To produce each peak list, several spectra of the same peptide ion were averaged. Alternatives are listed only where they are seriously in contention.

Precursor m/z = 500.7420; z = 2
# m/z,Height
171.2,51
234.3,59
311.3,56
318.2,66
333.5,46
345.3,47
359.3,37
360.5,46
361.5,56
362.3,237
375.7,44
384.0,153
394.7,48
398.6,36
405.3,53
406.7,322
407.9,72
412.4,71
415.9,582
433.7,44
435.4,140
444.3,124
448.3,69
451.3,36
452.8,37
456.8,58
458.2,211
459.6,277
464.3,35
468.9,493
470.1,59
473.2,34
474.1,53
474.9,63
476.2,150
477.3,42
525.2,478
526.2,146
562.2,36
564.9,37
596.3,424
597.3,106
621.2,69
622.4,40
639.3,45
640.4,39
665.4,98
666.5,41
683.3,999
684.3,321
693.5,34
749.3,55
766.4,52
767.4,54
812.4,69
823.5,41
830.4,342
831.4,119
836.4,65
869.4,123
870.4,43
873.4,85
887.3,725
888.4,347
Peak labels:
mz,ion
362.3,y4
525.2,y5 +Y
596.3,y6 +A
683.3,y7 +S
830.4,y8 +M(+15.99)
415.9,y8++
887.3,y9 +G
444.3,y9++
171.2,b2 +IG
318.2,b3 +M(+15.99)
405.3,b4 +S
476.2,b5 +A
639.3,b6 +Y
767.4,b8 +GA
665.4,y7-H2O
812.4,y8-H2O
869.4,y9-H2O
435.4,y9-H2O++
458.2,b5-H2O
621.2,b6-H2O
749.3,b8-H2O
836.4,b9-H2O
477.3,b5 M+1
526.2,y5 M+1
597.3,y6 M+1
666.5,y7-H2O M+1
684.3,y7 M+1
831.4,y8 M+1
888.4,y9 M+1
Assignment: IGM(+15.99)SAYGASK
Chance of being right: 0.99
Mods: oxidation on M3
Intensity explained: 69%
Bonds covered: 7 of 9
From protein: 2,3-dihydro-2,3-dihydroxybenzoate dehydrogenase (entA, P15047)
Order taken from the database: G7-A8, S9-K10

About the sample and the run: Organism of origin: Escherichia coli. How were the ions fragmented? By CID. Fragments were measured at unit resolution, so match them within 0.5 m/z.